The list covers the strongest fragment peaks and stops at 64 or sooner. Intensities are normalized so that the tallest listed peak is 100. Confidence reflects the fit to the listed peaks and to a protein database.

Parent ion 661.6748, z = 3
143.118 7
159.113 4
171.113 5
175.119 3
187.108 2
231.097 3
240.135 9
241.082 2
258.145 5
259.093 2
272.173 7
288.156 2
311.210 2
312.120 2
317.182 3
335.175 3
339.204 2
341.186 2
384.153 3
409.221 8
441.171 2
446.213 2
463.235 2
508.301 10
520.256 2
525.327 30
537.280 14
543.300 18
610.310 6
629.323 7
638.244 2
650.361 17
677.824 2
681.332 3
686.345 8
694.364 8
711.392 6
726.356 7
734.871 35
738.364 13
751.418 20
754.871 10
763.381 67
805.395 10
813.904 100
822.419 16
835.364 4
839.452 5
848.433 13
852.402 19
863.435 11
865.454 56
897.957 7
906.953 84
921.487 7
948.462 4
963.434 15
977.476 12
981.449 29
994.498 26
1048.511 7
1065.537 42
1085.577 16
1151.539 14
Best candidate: AVSVTGPNGDFVQGEPRPR [0.99]
PTMs: none
Mass error: +2.8 ppm
Explained intensity: 59%
Cleavages seen: 13 of 18
Measured neutral mass: 1982.003 Da
Peak annotations:
813.90 y15^2
906.95 y17^2
763.38 y14^2
734.87 y13^2
525.33 y4
543.30 y9^2
1085.58 y9
822.42 y7-NH3
863.44 y16^2
754.87 y14-NH3^2
508.30 y4-NH3
805.40 y15-NH3^2
240.14 b3-H2O
694.36 y6-NH3
686.35 y12^2
921.49 y8-NH3
143.12 a2
726.36 y13-NH3^2
629.32 y11^2
897.96 y17-H2O^2
272.17 y2
711.39 y6
839.45 y7
171.11 b2
258.15 b3
159.11 int. VS-CO
384.15 int. PNGD
175.12 y1
339.20 b4-H2O
677.82 y12-NH3^2
288.16 int. SVT
187.11 int. VS
Probably mixed in: EEAENTLQSFR, 2+, precursor 662.31. Ions: b2 259.09, y3 409.22, y4 537.28, y5 650.36, y7 865.45, y8 994.50, y9 1065.54

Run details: Species listed for the study: Homo sapiens and Toxoplasma gondii RH. Digest: trypsin. Acquired on Q Exactive HF.